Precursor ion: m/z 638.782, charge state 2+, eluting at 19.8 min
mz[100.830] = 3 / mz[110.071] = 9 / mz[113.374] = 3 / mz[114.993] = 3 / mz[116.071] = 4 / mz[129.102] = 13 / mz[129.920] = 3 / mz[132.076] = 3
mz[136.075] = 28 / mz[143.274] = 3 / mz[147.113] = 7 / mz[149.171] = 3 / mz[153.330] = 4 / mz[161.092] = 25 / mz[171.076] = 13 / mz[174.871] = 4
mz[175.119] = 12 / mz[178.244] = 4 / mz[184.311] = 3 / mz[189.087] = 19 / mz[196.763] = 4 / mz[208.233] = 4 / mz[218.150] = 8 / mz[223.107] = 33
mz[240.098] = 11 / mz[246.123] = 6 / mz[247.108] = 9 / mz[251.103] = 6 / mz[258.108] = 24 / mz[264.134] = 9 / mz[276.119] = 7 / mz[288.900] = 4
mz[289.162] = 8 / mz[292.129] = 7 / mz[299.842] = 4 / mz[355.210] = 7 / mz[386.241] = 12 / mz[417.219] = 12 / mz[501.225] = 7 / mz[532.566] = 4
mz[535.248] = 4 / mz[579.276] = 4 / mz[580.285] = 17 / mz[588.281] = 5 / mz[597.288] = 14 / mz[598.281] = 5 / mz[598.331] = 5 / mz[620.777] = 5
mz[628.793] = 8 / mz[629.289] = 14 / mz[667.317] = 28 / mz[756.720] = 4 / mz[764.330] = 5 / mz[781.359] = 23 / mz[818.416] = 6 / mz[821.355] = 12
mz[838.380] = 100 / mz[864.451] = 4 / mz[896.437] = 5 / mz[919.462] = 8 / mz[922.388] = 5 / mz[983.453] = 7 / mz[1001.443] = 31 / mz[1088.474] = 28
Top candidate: TSSYGNSYQNR
Posterior probability: 99%
Modified residues: none; Formula: C52H77N17O21; Intensity explained: 65%; Cleavages seen: 9 of 10; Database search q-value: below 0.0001; Measured neutral mass: 1275.549 Da
Labelled peaks:
mz[100.830] = 3 "?" / mz[110.071] = 9 "?" / mz[113.374] = 3 "?" / mz[114.993] = 3 "?" / mz[116.071] = 4 "?" / mz[129.102] = 13 "?" / mz[129.920] = 3 "?" / mz[132.076] = 3 "?"
mz[136.075] = 28 "immonium Y" / mz[143.274] = 3 "?" / mz[147.113] = 7 "?" / mz[149.171] = 3 "?" / mz[153.330] = 4 "?" / mz[161.092] = 25 "a2" / mz[171.076] = 13 "b2-H2O" / mz[174.871] = 4 "?"
mz[175.119] = 12 "y1" / mz[178.244] = 4 "?" / mz[184.311] = 3 "?" / mz[189.087] = 19 "b2" / mz[196.763] = 4 "?" / mz[208.233] = 4 "?" / mz[218.150] = 8 "?" / mz[223.107] = 33 "int(SY-CO)"
mz[240.098] = 11 "?" / mz[246.123] = 6 "?" / mz[247.108] = 9 "?" / mz[251.103] = 6 "int(SY)" / mz[258.108] = 24 "b3-H2O" / mz[264.134] = 9 "int(YQ-CO)" / mz[276.119] = 7 "b3" / mz[288.900] = 4 "?"
mz[289.162] = 8 "y2" / mz[292.129] = 7 "int(YQ)" / mz[299.842] = 4 "?" / mz[355.210] = 7 "?" / mz[386.241] = 12 "?" / mz[417.219] = 12 "y3" / mz[501.225] = 7 "y8++" / mz[532.566] = 4 "?"
mz[535.248] = 4 "?" / mz[579.276] = 4 "?" / mz[580.285] = 17 "y4" / mz[588.281] = 5 "?" / mz[597.288] = 14 "?" / mz[598.281] = 5 "?" / mz[598.331] = 5 "?" / mz[620.777] = 5 "?"
mz[628.793] = 8 "?" / mz[629.289] = 14 "?" / mz[667.317] = 28 "y5" / mz[756.720] = 4 "?" / mz[764.330] = 5 "y6-NH3" / mz[781.359] = 23 "y6" / mz[818.416] = 6 "?" / mz[821.355] = 12 "y7-NH3"
mz[838.380] = 100 "y7" / mz[864.451] = 4 "?" / mz[896.437] = 5 "?" / mz[919.462] = 8 "?" / mz[922.388] = 5 "?" / mz[983.453] = 7 "?" / mz[1001.443] = 31 "y8" / mz[1088.474] = 28 "y9"

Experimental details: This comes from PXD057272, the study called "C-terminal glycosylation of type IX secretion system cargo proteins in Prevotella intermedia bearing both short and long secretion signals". The sample derives from Prevotella intermedia ATCC 25611 = DSM 20706. Conditions of this sample: strain: ATCC 25611; medium: brain-heart infusion and tryptic soy broth with hemin, vitamin K and cysteine; time: 24 h growth. The digesting enzyme was trypsin. MS/MS acquired on Orbitrap Fusion Lumos.